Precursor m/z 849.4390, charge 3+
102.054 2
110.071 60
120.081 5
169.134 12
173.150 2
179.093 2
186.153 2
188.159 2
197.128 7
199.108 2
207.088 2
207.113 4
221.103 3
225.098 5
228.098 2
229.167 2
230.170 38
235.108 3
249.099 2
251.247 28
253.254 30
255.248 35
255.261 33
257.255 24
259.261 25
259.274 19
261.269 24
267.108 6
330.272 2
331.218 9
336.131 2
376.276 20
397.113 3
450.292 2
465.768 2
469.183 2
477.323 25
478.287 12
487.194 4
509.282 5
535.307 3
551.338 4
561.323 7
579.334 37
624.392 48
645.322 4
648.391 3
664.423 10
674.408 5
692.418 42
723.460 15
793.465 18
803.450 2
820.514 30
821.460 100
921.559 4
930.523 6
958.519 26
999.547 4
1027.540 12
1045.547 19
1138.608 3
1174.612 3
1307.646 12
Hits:
#1 [TMT6plex]-TFTLEHSFDTGC[Carbamidomethyl]TPVFTK[TMT6plex] [0.99]
Modifications: a TMT 6/10/11-plex tag on the N-terminus, carbamidomethylation on C12 and a TMT 6/10/11-plex tag on K18; Elemental formula: C110[13C]8H178N24[15N]2O34S; Calculated mass: 2545.2929 Da; Intensity explained: 71%; Bond coverage: 15 of 17; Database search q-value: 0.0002; Taxon: Mytilus galloprovincialis; Neutral mass: 2545.295 Da
Fragment ions:
102.054: E immonium
110.071: H immonium
120.081: F immonium
169.134: internal PV-CO
197.128: internal PV
199.108: internal TP
207.088: internal HS-H2O
207.113: internal SF-CO
225.098: internal HS
230.170: intact tag
235.108: internal SF
249.099: internal EH-H2O
267.108: internal EH
331.218: b1
376.276: y1
450.292: a2
477.323: y2
478.287: b2
487.194: internal HSFD
551.338: a3
561.323: b3-H2O
579.334: b3
624.392: y3
645.322: b9-H2O(2+)
664.423: a4
674.408: b4-H2O
692.418: b4
723.460: y4
793.465: a5
803.450: b5-H2O
820.514: y5
821.460: b5
921.559: y6
930.523: a6
958.519: b6
1027.540: b7-H2O
1045.547: b7
1138.608: y8
1174.612: b8-H2O
1307.646: b9

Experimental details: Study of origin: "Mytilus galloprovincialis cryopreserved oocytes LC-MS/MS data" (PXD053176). Organism of origin: Mytilus galloprovincialis. The study tests how two cryoprotectants, dimethyl sulfoxide and ethylene glycol, affect Mediterranean mussel oocytes, either alone with flash freezing or followed by monitored slow freezing, against seawater controls. Oocytes from four females were split into five treatments. The 20 samples were TMT-labelled and pooled, so each run holds a mix of conditions. Experimental condition: material: oocytes; multiplexed conditions: seawater control, DMSO 1.5 M, ethylene glycol 1.5 M, each cryoprotectant with flash freezing or monitored slow freezing; fraction: 6. Peptides were generated by digestion with trypsin. MS/MS acquired on LTQ Orbitrap Elite.